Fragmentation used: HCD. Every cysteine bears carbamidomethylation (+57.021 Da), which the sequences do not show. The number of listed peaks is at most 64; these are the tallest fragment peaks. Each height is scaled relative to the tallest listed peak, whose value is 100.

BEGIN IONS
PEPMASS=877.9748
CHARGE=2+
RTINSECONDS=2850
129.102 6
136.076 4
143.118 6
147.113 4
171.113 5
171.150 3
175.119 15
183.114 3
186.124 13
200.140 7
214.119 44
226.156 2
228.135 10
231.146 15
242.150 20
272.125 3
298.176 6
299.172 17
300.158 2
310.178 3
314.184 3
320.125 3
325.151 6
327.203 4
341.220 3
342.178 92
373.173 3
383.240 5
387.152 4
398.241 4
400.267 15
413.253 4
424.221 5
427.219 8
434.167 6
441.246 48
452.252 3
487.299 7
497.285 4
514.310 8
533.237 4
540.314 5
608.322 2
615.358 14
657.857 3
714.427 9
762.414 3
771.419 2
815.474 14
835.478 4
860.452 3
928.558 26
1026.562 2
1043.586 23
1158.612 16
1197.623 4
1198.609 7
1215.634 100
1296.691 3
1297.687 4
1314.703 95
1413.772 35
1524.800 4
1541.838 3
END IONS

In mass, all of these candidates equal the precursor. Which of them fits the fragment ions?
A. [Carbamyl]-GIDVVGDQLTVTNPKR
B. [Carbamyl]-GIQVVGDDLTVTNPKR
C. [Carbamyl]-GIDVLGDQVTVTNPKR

Answer: B
b and y ion matches: 10 for A, 20 for B and 9 for C.

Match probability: 0.99
Fragment ions: y1 = 175.119; a2 = 186.124; int. QV-CO = 200.140; b2 = 214.119; int. PK = 226.156; int. QV = 228.135; int. IQ = 242.150; int. VGD = 272.125; a3 = 314.184; b3-NH3 = 325.151; int. QVV = 327.203; int. IQV = 341.220; b3 = 342.178; y3-NH3 = 383.240; int. VGDD = 387.152; y3 = 400.267; a4 = 413.253; b4-NH3 = 424.221; b4 = 441.246; y4-NH3 = 497.285; y4 = 514.310; b5 = 540.314; y11²⁺ = 608.322; y5 = 615.358; y12²⁺ = 657.857; y6 = 714.427; y14-H2O²⁺ = 762.414; y14²⁺ = 771.419; y7 = 815.474; y8 = 928.558; y9-NH3 = 1026.562; y9 = 1043.586; y10 = 1158.612; y11-H2O = 1197.623; y11-NH3 = 1198.609; y11 = 1215.634; y12-H2O = 1296.691; y12-NH3 = 1297.687; y12 = 1314.703; y13 = 1413.772; y14-NH3 = 1524.800; y14 = 1541.838